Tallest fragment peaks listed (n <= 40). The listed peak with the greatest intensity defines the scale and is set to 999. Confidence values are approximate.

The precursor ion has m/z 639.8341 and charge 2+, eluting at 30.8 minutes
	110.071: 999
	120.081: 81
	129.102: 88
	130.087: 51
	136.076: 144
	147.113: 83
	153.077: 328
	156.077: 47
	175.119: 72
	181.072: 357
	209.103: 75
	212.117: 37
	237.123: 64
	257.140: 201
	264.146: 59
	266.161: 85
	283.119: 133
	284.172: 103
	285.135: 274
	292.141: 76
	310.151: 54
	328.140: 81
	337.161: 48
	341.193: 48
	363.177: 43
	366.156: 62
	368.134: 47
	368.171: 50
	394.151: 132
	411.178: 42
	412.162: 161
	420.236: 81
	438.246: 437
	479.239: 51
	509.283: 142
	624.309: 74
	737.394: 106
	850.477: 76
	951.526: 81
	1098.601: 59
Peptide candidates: {"(carb)-HFTILDAPGHK": 0.99}
Mods: carbamylation on the N-terminus; Monoisotopic mass: 1277.6517 Da; Mass error: +1.5 ppm; Matched intensity: 67%; Precursor neutral mass: 1277.654 Da; Order taken from the database: none
Peak assignments:
ion	m/z
immonium H	110.071
y4	438.246
b1	181.072
a1	153.077
y5	509.283
y7	737.394
y2	284.172
y1-18	129.102
y2-18	266.161
y1	147.113
y4-18	420.236
y9	951.526
immonium F	120.081
b2	328.140
y8	850.477
internal PGH	292.141
y6	624.309
y10	1098.601
y1-17	130.087
y3	341.193
internal APGH	363.177
b3-18	411.178

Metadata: Sample organism: Homo sapiens. Experimental condition: clinical group: histologically normal; time: adult; material: platelets; extract: basic reversed-phase peptide fractionation; method: basic reversed-phase fractionation, LTQ Orbitrap Velos; fraction: 25. Proteins were cut into peptides with trypsin. Tandem mass spectra were obtained by HCD.